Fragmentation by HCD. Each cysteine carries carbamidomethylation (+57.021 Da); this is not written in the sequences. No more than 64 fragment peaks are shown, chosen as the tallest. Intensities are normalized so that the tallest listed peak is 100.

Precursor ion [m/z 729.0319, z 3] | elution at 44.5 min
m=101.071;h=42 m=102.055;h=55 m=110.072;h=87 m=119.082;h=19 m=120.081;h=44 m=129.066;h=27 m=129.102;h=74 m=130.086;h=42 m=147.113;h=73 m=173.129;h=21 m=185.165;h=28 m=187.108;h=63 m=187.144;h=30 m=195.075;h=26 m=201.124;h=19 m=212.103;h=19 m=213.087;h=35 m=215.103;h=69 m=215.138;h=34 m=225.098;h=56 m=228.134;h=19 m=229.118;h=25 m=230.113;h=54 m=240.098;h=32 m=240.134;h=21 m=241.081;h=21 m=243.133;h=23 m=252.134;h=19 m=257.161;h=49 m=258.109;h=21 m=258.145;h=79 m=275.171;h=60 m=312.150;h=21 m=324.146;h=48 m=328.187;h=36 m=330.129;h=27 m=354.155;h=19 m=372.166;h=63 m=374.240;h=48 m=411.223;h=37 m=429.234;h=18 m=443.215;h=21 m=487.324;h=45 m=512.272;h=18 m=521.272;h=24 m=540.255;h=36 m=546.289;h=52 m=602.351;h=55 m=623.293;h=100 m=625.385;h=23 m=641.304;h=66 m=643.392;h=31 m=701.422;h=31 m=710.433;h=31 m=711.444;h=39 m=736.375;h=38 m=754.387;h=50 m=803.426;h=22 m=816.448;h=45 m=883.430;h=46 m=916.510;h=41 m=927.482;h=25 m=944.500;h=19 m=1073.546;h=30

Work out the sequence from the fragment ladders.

The precursor sits at m/z 729.0319 with charge 3+, so the neutral mass is 2184.074 Da.

y series | from C-terminus | start H2O + H+ (19.018):
y1 147.113: +128.095 = K
y2 275.171: +128.058 = Q
y3 374.240: +99.069 = V
y4 487.324: +113.084 = L/I
y5 602.351: +115.027 = D
y6 701.422: +99.071 = V
y7 816.448: +115.026 = D
y8 944.500: +128.052 = Q
y9 1073.546: +129.046 = E
Going from the last y ion to the whole peptide (MH+): 1111.54 = an unresolved gap

b series | from N-terminus | start H+ (1.007):
b2 225.098: +224.091 = possibly H + S (order not shown)
b3 372.166: +147.068 = F
b5 540.255: +168.089 = possibly A + P (order not shown)
b6 641.304: +101.049 = T
b7 754.387: +113.083 = L/I
b8 883.430: +129.043 = E

Between the cleavages of b 883.430 and y 1073.546, by the precursor mass: 229.11 = possibly Q + T (order not shown)

What the steps support is [gap 224.091]F[gap 168.089]TLE[gap 229.11]EQDVDLVQK; they leave the rest open. Leu and Ile weigh the same, so both are written L.

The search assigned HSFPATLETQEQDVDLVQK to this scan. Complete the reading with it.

- HS: calculated 224.091, observed 224.091
- PA: calculated 168.090, observed 168.089
- TQ: calculated 229.106, observed 229.11
Total: 2184.070 Da calculated, 2184.074 Da from the precursor.

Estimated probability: 99%
Assignments: 101.07 = immonium Q | 102.06 = immonium E | 110.07 = immonium H | 120.08 = immonium F | 129.10 = y1-H2O | 130.09 = y1-NH3 | 147.11 = y1 | 187.11 = internal DV-CO | 187.14 = internal TL-CO | 201.12 = internal DL-CO | 212.10 = internal TQ-H2O | 215.10 = internal DV | 215.14 = internal TL | 225.10 = b2 | 228.13 = internal VQ | 229.12 = internal DL | 230.11 = internal TQ | 240.10 = internal QE-H2O | 243.13 = internal LE | 257.16 = y2-H2O | 258.11 = internal QE | 258.15 = y2-NH3 | 275.17 = y2 | 312.15 = b6-H2O^2 | 328.19 = internal VDL | 330.13 = internal DVD | 354.16 = b3-H2O | 372.17 = b3 | 374.24 = y3 | 443.22 = internal DVDL | 487.32 = y4 | 512.27 = internal PATLE | 540.26 = b5 | 602.35 = y5 | 623.29 = b6-H2O | 641.30 = b6 | 701.42 = y6 | 736.38 = b7-H2O | 754.39 = b7 | 816.45 = y7 | 883.43 = b8 | 927.48 = y8-NH3 | 944.50 = y8 | 1073.55 = y9